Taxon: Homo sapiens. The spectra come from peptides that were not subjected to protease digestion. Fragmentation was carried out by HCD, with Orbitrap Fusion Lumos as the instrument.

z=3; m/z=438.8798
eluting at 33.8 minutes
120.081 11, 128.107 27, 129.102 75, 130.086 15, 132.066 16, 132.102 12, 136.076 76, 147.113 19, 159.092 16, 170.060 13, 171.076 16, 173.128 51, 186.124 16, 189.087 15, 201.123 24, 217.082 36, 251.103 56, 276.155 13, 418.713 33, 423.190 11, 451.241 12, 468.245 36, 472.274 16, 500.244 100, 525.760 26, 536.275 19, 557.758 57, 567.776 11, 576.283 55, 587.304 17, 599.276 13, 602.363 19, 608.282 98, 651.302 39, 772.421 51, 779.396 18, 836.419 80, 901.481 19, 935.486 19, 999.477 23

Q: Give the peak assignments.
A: 129.102: y1-H2O; 130.086: y1-NH3; 136.076: immonium Y; 147.113: y1; 173.128: a2; 186.124: int GK; 189.087: int TD-CO; 201.123: b2; 217.082: int TD; 276.155: y2; 418.713: y7++; 423.190: y3; 468.245: y8-CH4SO++; 472.274: y4-CH4SO; 500.244: y8++; 525.760: y9-CH4SO++; 536.275: y4; 557.758: y9++; 576.283: y10-CH4SO++; 587.304: y5-CH4SO; 599.276: y10-H2O++; 608.282: y10++; 651.302: y5; 772.421: y7-CH4SO; 779.396: y6; 836.419: y7; 935.486: y8-CH4SO; 999.477: y8

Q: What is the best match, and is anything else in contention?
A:
1) VTDYGKDLM(ox)EK, confident, 99%

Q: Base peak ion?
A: The ion observed at m/z 500.244 is y8++. It represents the last 8 residues (YGKDLMEK), charge 2+.